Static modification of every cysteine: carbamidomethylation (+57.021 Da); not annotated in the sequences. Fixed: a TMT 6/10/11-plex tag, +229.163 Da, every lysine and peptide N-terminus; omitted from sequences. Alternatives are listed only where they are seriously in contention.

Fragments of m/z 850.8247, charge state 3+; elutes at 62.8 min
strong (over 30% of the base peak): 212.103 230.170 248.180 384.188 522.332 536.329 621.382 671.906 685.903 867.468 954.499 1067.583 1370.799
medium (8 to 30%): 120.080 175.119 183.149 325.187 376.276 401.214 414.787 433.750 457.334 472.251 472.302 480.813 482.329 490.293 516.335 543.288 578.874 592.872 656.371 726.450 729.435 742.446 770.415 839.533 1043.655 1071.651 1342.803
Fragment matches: 175.119: y1; 401.214: y3; 472.251: y4; 543.288: y5; 656.371: y6; 770.415: y7; 867.468: y8; 954.499: y9; 1067.583: y10; 472.302: b6++; 1071.651: b7; 536.329: b7++; 592.872: b8++; 621.382: b9++; 1370.799: b10; 685.903: b10++; 742.446: b11++; 384.188: y3-NH3; 482.329: b2-NH3; 726.450: b4-NH3; 839.533: b5-NH3; 1043.655: a7; 1342.803: a10; 212.103: PN internal; 325.187: PNL internal; 120.080: imm. F; 230.170: intact tag
Rank 1: LRPFLSQLGEILSPNLAAPER
Match confidence: 99%
Molecular formula: C113[13C]4H193N30[15N]O32 | Monoisotopic mass: 2549.4532 Da | Precursor mass error: -0.4 ppm | Cleavages seen: 14 of 20 | Species: Rattus norvegicus | Order not fixed by the main ion series: L1-S6, P19-E20

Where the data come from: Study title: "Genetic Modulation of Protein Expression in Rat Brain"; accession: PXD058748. The sample was taken from Rattus norvegicus. Experimental condition: material: whole brain. The proteins were cleaved with trypsin. Peptides were fragmented with HCD and the spectra were recorded on Orbitrap Fusion.